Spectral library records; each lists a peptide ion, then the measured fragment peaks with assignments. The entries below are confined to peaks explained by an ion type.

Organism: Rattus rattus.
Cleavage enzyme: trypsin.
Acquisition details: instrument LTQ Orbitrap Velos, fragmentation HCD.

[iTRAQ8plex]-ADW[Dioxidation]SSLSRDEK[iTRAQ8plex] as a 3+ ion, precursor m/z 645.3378
[
* (102.055 | 13.76) imm. E
* (305.210 | 46.63) cleaved tag
* (348.252 | 13.00) a1
* (376.247 | 94.74) b1
* (451.316 | 67.95) y1
* (491.274 | 100.00) b2
* (562.345 | 19.43) y2-H2O
* (580.359 | 34.57) y2
* (695.385 | 17.80) y3
* (709.344 | 23.79) b3
* (713.863 | 13.26) y9-NH3++
* (714.356 | 16.00) y9-NH3++ 13C
* (778.365 | 15.46) b4-H2O
* (796.377 | 17.27) b4
* (865.392 | 30.81) b5-H2O
* (883.408 | 23.80) b5
]
Confidence in the match: 0.90